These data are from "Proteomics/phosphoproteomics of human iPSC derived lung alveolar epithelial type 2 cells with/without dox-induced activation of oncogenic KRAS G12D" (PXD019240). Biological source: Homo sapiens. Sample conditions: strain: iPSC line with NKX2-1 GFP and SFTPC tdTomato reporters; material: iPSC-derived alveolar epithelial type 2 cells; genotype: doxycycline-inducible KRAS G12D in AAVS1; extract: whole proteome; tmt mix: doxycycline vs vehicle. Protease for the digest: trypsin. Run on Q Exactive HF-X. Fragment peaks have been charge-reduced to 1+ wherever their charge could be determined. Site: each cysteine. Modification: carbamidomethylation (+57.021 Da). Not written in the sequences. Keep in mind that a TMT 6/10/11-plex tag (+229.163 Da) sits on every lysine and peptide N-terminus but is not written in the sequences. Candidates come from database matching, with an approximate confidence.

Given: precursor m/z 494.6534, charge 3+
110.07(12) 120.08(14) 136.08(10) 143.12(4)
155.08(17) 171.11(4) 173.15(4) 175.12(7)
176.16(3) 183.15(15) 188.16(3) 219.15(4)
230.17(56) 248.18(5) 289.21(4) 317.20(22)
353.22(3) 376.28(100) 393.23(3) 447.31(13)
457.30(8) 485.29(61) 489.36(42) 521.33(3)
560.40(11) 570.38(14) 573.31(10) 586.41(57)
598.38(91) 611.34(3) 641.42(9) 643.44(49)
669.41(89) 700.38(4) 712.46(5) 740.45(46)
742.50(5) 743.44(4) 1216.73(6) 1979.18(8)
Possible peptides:
#1 SPAIAAVGPIK (0.99)
Modified residues: only the fixed ones
Elemental formula: C63[13C]8H122N14[15N]2O17
Calculated monoisotopic mass: 1480.9383 Da
Error: +0.1 ppm
Matched intensity: 83%
Backbone bonds with an ion: 9 of 10
Protein's organism: Homo sapiens
Measured neutral mass: 1480.938 Da
Residues the ladder does not order: P2-A3
Peak labels:
376.28	y1 +K
489.36	y2 +I
586.41	y3 +P
643.44	y4 +G
742.50	y5 +V
317.20	b1 +S
485.29	b3 +PA
598.38	b4 +I
669.41	b5 +A
740.45	b6 +A
289.21	a1
457.30	a3
570.38	a4
641.42	a5
712.46	a6
143.12	AV-CO internal
155.08	GP internal
171.11	AV internal
353.22	PAIA internal
230.17	cleaved tag